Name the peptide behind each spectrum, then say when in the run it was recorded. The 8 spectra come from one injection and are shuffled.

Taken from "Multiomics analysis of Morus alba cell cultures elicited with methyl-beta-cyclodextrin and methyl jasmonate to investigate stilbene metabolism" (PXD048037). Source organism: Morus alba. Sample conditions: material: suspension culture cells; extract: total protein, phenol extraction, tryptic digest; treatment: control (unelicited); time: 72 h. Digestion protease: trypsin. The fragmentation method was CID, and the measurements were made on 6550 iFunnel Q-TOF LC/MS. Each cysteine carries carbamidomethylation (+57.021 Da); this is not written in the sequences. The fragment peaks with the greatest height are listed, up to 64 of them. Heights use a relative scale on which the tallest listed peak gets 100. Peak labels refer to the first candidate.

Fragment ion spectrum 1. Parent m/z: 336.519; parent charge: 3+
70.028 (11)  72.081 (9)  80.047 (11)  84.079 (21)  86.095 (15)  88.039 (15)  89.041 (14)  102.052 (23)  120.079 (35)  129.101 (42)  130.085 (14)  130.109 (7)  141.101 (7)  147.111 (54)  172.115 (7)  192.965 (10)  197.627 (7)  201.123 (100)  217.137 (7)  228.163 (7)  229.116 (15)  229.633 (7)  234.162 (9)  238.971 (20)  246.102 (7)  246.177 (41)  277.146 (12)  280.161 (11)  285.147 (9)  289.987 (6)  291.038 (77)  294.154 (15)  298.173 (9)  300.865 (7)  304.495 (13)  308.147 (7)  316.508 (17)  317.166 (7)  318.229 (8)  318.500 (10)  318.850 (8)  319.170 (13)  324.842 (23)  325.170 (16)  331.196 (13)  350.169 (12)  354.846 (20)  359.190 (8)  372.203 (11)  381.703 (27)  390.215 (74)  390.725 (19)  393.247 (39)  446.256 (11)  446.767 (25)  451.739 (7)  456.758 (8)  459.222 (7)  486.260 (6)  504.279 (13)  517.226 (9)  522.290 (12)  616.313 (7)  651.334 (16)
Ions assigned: 201.123 is a2, 390.215 is y6 2+, 147.111 is y1, 129.101 is y1-H2O, 246.177 is y2, 393.247 is y3, 120.079 is F immonium, 381.703 is y6-NH3 2+, 446.767 is y7 2+, 84.079 is K-NH3 immonium, 651.334 is y5, 86.095 is L/I immonium, 88.039 is a1, 229.116 is b2, 130.085 is y1-NH3, 504.279 is y4-H2O, 522.290 is y4, 298.173 is y7 3+, 72.081 is V immonium, 308.147 is b5 2+, 317.166 is y5-H2O 2+, 486.260 is b4
Candidates:
#1 DLKEEFVK: high, 99%
RT: 34.9 min

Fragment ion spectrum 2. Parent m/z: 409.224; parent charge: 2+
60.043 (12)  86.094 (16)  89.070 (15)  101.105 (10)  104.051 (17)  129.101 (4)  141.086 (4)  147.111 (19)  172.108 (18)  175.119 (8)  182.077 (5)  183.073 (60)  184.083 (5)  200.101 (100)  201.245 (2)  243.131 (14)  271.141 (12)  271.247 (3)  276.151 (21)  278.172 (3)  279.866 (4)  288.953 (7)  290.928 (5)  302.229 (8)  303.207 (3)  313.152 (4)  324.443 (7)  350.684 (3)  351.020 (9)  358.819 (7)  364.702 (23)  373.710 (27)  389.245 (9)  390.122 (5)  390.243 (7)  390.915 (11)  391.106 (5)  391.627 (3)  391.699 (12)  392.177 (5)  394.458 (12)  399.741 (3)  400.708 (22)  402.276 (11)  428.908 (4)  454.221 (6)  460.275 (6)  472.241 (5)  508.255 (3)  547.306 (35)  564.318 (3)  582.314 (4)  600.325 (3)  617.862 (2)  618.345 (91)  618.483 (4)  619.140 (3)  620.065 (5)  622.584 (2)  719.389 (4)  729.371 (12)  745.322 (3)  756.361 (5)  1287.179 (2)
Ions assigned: 200.101 is b2, 618.345 is y6, 183.073 is b2-NH3, 547.306 is y5, 373.710 is y7 2+, 364.702 is y7-H2O 2+, 400.708 is prec-NH3 2+, 276.151 is y2, 147.111 is y1, 172.108 is a2, 86.094 is L/I immonium, 243.131 is int(LE), 271.141 is b3, 729.371 is y7-NH3, 389.245 is y3, 460.275 is y4, 129.101 is y1-H2O, 600.325 is y6-H2O
Candidates:
#1 AQASALEK: high, 99%
RT: 8.2 min

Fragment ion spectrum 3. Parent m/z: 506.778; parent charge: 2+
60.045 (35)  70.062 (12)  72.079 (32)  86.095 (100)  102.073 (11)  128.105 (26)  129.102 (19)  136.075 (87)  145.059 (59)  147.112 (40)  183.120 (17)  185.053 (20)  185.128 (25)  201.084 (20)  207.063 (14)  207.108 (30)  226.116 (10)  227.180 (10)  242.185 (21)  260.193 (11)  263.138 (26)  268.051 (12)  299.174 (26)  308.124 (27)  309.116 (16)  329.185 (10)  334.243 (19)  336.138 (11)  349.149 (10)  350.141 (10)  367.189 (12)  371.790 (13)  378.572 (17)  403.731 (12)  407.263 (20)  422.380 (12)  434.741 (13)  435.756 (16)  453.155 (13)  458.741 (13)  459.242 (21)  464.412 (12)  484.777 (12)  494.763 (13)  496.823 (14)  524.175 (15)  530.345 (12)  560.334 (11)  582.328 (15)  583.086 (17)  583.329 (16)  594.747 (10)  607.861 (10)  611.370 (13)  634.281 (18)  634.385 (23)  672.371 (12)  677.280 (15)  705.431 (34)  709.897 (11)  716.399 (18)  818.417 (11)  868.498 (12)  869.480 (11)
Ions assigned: 86.095 is L/I immonium, 136.075 is Y immonium, 145.059 is b2, 147.112 is y1, 60.045 is a1, 705.431 is y6, 308.124 is b3, 634.385 is y5, 242.185 is y2-H2O, 407.263 is y3, 129.102 is y1-H2O, 434.741 is y7 2+, 868.498 is y7, 260.193 is y2, 349.149 is int(YAN)
Candidates:
#1 SGYANIFIK: high, 99%
RT: 54.3 min

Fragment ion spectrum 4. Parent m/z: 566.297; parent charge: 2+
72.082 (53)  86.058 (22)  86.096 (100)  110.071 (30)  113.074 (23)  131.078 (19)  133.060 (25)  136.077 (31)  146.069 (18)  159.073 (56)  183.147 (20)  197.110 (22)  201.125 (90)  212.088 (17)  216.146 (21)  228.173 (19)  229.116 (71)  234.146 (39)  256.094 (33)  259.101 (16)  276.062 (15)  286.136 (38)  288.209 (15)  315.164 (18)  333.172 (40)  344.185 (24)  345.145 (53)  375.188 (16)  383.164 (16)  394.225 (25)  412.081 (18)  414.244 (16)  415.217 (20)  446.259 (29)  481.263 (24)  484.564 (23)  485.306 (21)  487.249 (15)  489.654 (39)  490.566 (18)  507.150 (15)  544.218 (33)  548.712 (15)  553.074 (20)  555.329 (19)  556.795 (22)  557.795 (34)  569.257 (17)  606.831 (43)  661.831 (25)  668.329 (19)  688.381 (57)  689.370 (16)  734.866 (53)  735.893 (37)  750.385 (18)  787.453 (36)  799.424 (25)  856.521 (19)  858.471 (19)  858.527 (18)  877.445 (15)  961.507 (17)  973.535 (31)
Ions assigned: 86.096 is L/I immonium, 688.381 is y6, 72.082 is V immonium, 345.145 is b4, 333.172 is y3, 286.136 is int(DAV), 787.453 is y7, 557.795 is prec-NH3 2+, 256.094 is b3-H2O, 973.535 is y9, 446.259 is y4, 799.424 is b8, 394.225 is y7 2+, 668.329 is b7-H2O, 315.164 is y3-H2O
Candidates:
#1 GTDAVEILEGK: high, 98%
RT: 49.6 min

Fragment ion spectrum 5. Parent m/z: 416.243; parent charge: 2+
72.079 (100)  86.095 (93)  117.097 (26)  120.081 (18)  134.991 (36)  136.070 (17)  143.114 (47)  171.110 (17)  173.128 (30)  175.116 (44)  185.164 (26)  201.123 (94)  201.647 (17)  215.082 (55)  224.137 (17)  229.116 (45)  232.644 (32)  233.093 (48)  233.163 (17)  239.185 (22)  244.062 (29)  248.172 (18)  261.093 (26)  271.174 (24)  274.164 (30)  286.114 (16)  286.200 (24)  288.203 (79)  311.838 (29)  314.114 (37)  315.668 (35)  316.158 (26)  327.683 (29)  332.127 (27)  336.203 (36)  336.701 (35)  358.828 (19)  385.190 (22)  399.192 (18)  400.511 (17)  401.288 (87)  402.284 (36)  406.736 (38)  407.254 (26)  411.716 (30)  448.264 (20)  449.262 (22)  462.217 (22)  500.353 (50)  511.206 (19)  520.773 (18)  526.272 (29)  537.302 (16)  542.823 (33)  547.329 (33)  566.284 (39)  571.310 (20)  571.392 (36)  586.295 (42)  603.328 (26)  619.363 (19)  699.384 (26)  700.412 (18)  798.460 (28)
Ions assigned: 72.079 is V immonium, 86.095 is L/I immonium, 401.288 is y3, 288.203 is y2, 500.353 is y4, 233.093 is a2, 175.116 is y1, 314.114 is b3-H2O, 571.392 is y5, 526.272 is b5-H2O, 332.127 is b3, 261.093 is b2, 271.174 is y2-NH3, 286.200 is y5 2+
Candidates:
#1 EMAVLLR: fairly high, 95%
RT: 46.7 min

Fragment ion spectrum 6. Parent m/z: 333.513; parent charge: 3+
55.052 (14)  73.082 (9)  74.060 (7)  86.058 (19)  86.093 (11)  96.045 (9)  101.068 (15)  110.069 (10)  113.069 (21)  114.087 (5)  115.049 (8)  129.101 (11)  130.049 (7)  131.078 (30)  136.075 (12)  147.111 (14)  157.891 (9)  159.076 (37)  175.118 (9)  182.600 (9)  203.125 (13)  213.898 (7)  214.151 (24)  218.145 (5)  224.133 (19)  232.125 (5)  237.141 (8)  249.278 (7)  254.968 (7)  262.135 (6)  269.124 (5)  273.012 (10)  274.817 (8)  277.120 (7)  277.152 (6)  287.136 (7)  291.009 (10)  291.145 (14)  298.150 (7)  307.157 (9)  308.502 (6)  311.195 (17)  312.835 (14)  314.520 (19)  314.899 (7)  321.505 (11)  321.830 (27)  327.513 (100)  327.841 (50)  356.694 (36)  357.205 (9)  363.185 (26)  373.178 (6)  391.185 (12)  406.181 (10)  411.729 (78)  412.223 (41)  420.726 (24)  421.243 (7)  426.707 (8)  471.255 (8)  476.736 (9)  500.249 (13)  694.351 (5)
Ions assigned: 327.513 is prec-H2O 3+, 411.729 is y7-H2O 2+, 327.841 is prec-NH3 3+, 412.223 is y7-NH3 2+, 159.076 is b2, 363.185 is y3, 420.726 is y7 2+, 147.111 is y1, 500.249 is y4, 129.101 is y1-H2O, 110.069 is H immonium, 471.255 is y8 2+, 426.707 is b8 2+, 74.060 is y1 2+, 287.136 is b3, 269.124 is b3-H2O
Candidates:
#1 GTQLVHSEK: fairly high, 95%
RT: 7.6 min

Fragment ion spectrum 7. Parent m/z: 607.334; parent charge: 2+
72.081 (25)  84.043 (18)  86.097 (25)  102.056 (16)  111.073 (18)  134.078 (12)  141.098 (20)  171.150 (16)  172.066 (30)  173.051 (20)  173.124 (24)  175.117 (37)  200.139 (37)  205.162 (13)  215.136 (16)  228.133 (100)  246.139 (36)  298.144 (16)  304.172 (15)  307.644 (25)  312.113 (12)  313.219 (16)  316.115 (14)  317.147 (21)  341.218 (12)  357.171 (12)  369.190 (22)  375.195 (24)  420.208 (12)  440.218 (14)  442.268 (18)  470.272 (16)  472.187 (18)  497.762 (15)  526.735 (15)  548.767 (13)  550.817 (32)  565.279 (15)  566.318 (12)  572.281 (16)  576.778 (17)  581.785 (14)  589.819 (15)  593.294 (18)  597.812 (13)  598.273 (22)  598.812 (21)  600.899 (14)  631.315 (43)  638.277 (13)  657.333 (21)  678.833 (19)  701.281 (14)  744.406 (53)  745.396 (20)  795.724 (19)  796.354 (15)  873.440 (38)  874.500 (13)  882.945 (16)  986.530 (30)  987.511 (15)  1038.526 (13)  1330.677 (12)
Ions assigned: 228.133 is b2, 744.406 is y6, 631.315 is y5, 873.440 is y7, 200.139 is a2, 175.117 is y1, 986.530 is y8, 307.644 is y5-NH3 2+, 86.097 is L/I immonium, 375.195 is y3, 598.812 is prec-NH3 2+, 84.043 is E-H2O immonium, 102.056 is E immonium, 313.219 is a3, 566.318 is b5-NH3, 341.218 is b3
Candidates:
#1 LNLEIQQAER: high, 99%
RT: 43.2 min

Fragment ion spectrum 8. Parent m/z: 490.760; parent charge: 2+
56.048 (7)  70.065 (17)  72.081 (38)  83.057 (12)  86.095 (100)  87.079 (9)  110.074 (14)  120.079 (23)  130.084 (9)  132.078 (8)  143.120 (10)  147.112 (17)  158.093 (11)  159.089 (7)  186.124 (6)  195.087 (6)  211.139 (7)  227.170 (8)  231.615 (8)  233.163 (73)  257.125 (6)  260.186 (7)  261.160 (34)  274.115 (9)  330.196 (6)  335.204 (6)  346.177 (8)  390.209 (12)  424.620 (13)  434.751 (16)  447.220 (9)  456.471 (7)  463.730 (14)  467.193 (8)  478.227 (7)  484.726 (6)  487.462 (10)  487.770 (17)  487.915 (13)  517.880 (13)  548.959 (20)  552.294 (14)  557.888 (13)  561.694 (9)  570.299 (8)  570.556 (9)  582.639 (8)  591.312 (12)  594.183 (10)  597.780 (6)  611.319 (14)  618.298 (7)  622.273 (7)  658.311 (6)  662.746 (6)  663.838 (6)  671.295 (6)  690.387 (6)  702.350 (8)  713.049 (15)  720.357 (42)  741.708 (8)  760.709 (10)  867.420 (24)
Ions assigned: 86.095 is L/I immonium, 233.163 is a2, 720.357 is y6, 261.160 is b2, 867.420 is y7, 120.079 is F immonium, 147.112 is y1, 390.209 is b3, 591.312 is y5, 130.084 is y1-NH3, 702.350 is y6-H2O, 478.227 is y4
Candidates:
#1 LFELMAEK: high, 98%
RT: 56.8 min